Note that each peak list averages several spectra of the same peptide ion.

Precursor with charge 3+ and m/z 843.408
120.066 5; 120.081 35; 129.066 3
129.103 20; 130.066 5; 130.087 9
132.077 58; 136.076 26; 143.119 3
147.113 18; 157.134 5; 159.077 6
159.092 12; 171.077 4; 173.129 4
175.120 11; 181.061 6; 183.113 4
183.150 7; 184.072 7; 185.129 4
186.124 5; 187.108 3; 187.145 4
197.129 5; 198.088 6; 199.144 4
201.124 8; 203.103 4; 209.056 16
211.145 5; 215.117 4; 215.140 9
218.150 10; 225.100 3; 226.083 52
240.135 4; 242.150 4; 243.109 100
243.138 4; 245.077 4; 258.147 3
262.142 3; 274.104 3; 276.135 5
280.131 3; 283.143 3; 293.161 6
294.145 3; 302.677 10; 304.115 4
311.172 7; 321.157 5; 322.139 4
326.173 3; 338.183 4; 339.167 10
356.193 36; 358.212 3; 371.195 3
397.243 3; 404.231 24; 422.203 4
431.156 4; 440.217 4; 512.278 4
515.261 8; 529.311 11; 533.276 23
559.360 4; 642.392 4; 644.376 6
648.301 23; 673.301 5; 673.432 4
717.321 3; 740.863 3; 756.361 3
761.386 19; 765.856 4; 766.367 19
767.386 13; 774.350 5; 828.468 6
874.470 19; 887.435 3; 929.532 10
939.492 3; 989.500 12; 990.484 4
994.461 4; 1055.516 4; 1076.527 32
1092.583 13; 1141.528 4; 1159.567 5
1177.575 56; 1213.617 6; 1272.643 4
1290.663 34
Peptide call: TLGM[Oxidation]YNSGRNQLTSDLLDEWAK
ID confidence: 99%
Molecular formula: C108H170N30O38S; Source protein: Beta-barrel assembly-enhancing protease (bepA, P66948); Position in protein: 281-302
Peak identities:
mz,ion
129.103,y_1-H2O
130.087,y_1-NH3
136.076,imm Y
147.113,y_1
159.092,imm W
187.145,a_2
197.129,b_2-H2O
201.124,y_2-NH3
215.140,b_2
218.150,y_2
304.115,internal TSD
356.193,internal NQL
404.231,y_3
431.156,internal DEW
515.261,y_4-H2O
533.276,y_4
648.301,y_5
761.386,y_6
874.470,y_7
989.500,y_8
1055.516,y_18++
1076.527,y_9
1159.567,y_10-H2O
1177.575,y_10
1272.643,y_11-H2O
1290.663,y_11

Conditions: The sample derives from Escherichia coli. Peptides were fragmented with HCD.